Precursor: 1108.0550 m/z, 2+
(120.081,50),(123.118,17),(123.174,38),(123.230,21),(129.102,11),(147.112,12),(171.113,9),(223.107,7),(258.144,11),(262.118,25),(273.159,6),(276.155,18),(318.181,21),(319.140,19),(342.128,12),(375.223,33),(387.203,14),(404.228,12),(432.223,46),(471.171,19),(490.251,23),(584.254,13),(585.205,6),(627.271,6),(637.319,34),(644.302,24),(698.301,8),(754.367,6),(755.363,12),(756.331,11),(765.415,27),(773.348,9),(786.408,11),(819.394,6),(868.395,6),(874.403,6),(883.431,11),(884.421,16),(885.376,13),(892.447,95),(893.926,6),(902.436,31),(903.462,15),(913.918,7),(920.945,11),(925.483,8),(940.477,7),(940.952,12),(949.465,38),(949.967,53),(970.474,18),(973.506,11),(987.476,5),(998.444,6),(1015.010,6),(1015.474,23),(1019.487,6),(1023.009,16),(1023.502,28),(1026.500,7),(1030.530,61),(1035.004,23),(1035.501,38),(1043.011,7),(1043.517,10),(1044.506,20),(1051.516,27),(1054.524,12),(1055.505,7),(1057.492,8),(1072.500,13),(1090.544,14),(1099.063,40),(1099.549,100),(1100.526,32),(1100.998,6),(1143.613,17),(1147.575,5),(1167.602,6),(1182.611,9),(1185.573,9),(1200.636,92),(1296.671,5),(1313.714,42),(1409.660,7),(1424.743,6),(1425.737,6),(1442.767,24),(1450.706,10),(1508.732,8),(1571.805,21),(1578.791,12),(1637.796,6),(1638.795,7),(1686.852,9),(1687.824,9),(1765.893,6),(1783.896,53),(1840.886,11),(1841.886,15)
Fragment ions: imm(F) at 120.081, y(1)-H2O at 129.102, y(1) at 147.112, b(2) at 171.113, y(2)-H2O at 258.144, int FN at 262.118, y(2) at 276.155, b(3) at 318.181, int GFN at 319.140, int PDE at 342.128, y(3) at 375.223, a(4) at 404.228, b(4) at 432.223, int PDEE at 471.171, y(4) at 490.251, int PDEEI at 584.254, b(6)-NH3 at 627.271, y(5) at 637.319, b(6) at 644.302, y(6) at 765.415, b(7) at 773.348, y(14) 2+ at 786.408, y(16)-H2O 2+ at 883.431, y(16) 2+ at 892.447, b(17) 2+ at 920.945, y(17)-NH3 2+ at 940.952, y(17) 2+ at 949.465, y(17) 2+ isotope at 949.967, b(18) 2+ at 970.474, y(8) at 973.506, a(9) at 987.476, b(9)-NH3 at 998.444, b(9) at 1015.474, y(18) 2+ at 1023.009, y(18) 2+ isotope at 1023.502, b(19)-NH3 2+ at 1026.500, y(9) at 1030.530, b(19) 2+ at 1035.004, b(19) 2+ isotope at 1035.501, y(19)-NH3 2+ at 1043.011, y(19)-NH3 2+ isotope at 1043.517, a(10) at 1044.506, y(19) 2+ at 1051.516, b(10) at 1072.500, p-NH3 2+ at 1099.549, y(10) at 1143.613, b(11) at 1185.573, y(11) at 1200.636, y(12) at 1313.714, y(13)-H2O at 1424.743, y(13)-NH3 at 1425.737, y(13) at 1442.767, b(14) at 1450.706, y(14) at 1571.805, b(15) at 1578.791, y(16)-H2O at 1765.893, y(16) at 1783.896, b(17) at 1840.886, b(17) isotope at 1841.886
Best hit: IGFNPDEEIGLGAHKFDVEK (confidence 0.99)
PTMs: none; Elemental formula: C100H151N25O32; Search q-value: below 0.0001; Organism: Bacteroides intestinalis; Measured neutral mass: 2214.095 Da; Order not fixed by the main ion series: P5-D6, A13-H14

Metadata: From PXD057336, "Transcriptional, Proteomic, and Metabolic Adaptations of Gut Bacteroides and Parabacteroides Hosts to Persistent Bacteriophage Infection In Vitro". Protein cleavage by trypsin. Precursors were fragmented using HCD; instrument: Orbitrap Exploris 480.